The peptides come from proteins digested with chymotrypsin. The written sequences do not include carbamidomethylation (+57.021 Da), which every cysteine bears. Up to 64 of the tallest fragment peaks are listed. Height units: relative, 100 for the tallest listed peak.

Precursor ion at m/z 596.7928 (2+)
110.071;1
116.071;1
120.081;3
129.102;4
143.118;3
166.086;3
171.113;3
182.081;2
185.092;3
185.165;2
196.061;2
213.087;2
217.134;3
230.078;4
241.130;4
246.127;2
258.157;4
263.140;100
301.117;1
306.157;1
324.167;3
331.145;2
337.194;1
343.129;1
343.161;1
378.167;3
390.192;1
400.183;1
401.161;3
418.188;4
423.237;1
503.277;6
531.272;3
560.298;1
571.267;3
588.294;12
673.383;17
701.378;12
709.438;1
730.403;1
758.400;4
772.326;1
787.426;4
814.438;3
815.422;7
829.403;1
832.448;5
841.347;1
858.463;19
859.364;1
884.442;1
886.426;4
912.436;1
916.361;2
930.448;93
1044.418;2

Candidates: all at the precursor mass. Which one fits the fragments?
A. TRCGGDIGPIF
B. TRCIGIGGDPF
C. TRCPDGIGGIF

Option B: TRCIGIGGDPF.

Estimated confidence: almost certain, 99%
Interpreted peaks: 166.086 is y1 +F, 263.140 is y2 +P, 378.167 is y3 +D, 258.157 is b2 +TR, 418.188 is b3 +C, 531.272 is b4 +I, 588.294 is b5 +G, 701.378 is b6 +I, 758.400 is b7 +G, 815.422 is b8 +G, 930.448 is b9 +D, 241.130 is b2-NH3, 401.161 is b3-NH3, 571.267 is b5-NH3, 912.436 is b9-H2O, 390.192 is a3, 503.277 is a4, 560.298 is a5, 673.383 is a6, 730.403 is a7, 787.426 is a8, 143.118 is internal IG-CO, 171.113 is internal IG, 185.092 is internal DP-CO, 213.087 is internal DP, 230.078 is internal GGD, 331.145 is internal CIG, 343.161 is internal IGGD, 120.081 is imm F